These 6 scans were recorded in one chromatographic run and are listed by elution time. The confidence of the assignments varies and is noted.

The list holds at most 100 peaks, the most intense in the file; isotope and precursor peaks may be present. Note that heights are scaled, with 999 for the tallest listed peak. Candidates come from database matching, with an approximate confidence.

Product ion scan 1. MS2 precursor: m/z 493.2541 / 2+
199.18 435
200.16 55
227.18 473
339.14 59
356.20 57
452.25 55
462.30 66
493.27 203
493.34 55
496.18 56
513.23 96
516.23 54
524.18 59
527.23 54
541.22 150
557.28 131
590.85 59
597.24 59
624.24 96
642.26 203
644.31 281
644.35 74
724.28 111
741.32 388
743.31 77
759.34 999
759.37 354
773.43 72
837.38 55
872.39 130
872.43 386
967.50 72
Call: LLDSSNHTV (confidence 95%)
Bonds covered: 5 of 8
Labelled peaks: y7 759.34 | b2 227.18 | a2 199.18 | y7-H2O 741.32 | y8 872.43 | y6 644.31 | y5 557.28 | int. SNH 339.14 | y3 356.20

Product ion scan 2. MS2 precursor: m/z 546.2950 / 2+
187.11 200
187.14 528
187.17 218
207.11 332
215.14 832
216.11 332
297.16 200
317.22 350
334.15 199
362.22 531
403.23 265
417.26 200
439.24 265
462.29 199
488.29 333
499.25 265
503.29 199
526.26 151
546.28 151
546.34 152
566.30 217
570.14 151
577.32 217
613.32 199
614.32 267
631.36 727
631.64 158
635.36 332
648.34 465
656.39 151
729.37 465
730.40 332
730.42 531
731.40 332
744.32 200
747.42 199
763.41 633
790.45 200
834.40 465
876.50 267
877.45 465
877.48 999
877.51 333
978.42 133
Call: unassigned

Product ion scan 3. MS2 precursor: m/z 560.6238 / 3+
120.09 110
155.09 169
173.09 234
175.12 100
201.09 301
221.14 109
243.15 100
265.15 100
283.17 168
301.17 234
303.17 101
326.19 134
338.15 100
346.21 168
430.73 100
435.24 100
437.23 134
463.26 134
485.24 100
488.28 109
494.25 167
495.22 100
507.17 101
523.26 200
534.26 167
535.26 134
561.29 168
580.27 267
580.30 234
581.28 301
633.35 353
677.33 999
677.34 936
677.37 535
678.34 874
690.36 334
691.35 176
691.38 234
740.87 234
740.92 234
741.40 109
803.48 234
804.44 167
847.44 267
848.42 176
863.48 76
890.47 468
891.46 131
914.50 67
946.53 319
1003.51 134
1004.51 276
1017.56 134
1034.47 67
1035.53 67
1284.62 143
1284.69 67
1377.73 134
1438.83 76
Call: AEPVEHAVGIPGFNSR (confidence 98%)
Bonds covered: 9 of 15
Labelled peaks: y6 677.34 | b9 890.47 | y12-H2O++ 633.35 | y9 946.53 | b2 201.09 | y5 580.27 | y8 847.44 | a2 173.09 | y4 523.26 | b10 1003.51 | y10 1017.56 | b9 isotope 891.46 | y1 175.12

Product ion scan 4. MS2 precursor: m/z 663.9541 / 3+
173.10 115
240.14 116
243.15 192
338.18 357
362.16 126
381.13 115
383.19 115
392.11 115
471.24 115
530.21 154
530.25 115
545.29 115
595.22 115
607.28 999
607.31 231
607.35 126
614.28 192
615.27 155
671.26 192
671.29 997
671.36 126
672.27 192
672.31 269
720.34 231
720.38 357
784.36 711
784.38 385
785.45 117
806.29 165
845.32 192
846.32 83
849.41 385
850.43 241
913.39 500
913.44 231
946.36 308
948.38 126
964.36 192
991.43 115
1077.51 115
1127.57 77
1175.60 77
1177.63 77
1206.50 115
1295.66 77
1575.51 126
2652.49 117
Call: EGVDM[+15.9949]EEGTLEIGM[+15.9949]EYR (confidence 98%)
Bonds covered: 8 of 16
Labelled peaks: y5-CH4SO 607.28 | y5 671.29 | y6 784.36 | y7 913.39 | y7-CH4SO 849.41 | y2 338.18 | b9-H2O 946.36 | y4 614.28 | b8-H2O 845.32 | b9 964.36 | b7 806.29 | y4 isotope 615.27 | b5-H2O 530.21 | int. DM[+15.9949]E 392.11 | b11 1206.50 | b8-H2O isotope 846.32 | y9 1127.57

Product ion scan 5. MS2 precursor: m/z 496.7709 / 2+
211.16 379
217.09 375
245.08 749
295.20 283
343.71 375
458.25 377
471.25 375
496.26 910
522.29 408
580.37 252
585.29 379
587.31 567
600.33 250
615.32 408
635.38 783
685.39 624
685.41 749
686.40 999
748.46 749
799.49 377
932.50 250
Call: DEIIEFVK (confidence 90%)
Bonds covered: 3 of 7
Labelled peaks: y5 635.38 | b2 245.08 | y6 748.46 | y4 522.29 | a2 217.09 | b4 471.25

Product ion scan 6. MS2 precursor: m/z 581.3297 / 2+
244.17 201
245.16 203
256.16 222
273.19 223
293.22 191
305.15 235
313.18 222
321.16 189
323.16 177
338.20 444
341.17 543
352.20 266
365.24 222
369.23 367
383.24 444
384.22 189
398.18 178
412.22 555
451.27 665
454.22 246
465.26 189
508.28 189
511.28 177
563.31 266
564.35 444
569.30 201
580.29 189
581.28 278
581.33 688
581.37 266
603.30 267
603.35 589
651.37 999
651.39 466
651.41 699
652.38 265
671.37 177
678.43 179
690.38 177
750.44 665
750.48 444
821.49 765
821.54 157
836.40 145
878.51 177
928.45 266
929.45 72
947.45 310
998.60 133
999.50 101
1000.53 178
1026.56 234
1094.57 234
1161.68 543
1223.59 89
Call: unknown

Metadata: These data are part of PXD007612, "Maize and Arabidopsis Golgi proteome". Species in the dataset: Arabidopsis thaliana and Zea mays. The digestion used trypsin. The instrument in this experiment was TripleTOF 5600.